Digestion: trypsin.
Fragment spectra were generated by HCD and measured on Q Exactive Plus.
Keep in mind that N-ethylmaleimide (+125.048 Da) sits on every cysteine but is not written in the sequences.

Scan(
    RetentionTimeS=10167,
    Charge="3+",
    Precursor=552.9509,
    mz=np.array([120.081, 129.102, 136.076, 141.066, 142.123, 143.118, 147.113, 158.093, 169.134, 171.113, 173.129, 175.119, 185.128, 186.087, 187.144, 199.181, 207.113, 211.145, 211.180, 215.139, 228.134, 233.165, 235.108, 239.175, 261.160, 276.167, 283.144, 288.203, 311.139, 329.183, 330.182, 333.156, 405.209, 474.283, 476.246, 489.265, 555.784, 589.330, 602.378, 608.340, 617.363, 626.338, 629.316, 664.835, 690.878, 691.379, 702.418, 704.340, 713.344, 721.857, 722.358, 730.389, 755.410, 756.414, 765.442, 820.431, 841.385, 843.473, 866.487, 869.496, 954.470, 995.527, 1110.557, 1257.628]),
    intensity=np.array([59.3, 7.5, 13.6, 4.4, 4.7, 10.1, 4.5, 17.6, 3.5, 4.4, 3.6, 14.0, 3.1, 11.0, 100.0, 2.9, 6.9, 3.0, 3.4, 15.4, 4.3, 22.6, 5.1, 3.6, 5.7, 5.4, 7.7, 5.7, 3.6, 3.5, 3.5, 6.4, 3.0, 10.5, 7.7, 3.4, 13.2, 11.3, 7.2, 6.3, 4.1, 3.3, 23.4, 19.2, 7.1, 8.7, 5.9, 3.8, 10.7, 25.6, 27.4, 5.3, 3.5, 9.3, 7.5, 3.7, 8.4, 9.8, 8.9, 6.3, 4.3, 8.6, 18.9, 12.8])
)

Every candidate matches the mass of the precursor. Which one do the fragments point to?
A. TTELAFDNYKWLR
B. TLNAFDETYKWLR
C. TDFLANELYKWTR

B (TLNAFDETYKWLR).

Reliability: 0.99
Peak labels: 175.119 y1, 288.203 y2, 474.283 y3, 602.378 y4, 765.442 y5, 866.487 y6, 995.527 y7, 1110.557 y8, 555.784 y8^2+, 1257.628 y9, 629.316 y9^2+, 664.835 y10^2+, 721.857 y11^2+, 215.139 b2, 329.183 b3, 158.093 y1-NH3, 489.265 y7-H2O^2+, 713.344 y11-NH3^2+, 187.144 a2, 186.087 int(NA), 228.134 int(LN), 333.156 int(NAF), 120.081 immonium F, 136.076 immonium Y, 722.358 y11^2+ isotope